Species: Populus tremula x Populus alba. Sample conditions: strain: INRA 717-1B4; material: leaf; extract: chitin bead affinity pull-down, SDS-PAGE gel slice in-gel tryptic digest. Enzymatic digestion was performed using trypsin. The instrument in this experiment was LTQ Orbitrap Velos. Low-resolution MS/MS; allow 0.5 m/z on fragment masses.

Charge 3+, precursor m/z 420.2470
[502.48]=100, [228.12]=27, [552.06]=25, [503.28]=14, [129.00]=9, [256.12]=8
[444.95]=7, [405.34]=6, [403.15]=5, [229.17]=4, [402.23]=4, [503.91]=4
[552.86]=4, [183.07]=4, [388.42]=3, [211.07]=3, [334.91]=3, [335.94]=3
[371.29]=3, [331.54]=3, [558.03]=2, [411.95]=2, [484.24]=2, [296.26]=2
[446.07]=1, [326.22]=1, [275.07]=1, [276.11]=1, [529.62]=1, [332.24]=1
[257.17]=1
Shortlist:
#1 [Carbamidomethyl]-VVDLLAPYRR (prob. 0.80)
#2 something unlisted (prob. 0.20)
Fragment matches:
129.00,a1 or b2^2
228.12,a2
256.12,b2
334.91,b6^2
371.29,b3
388.42,y6^2
444.95,y7^2
502.48,y8^2
552.06,y9^2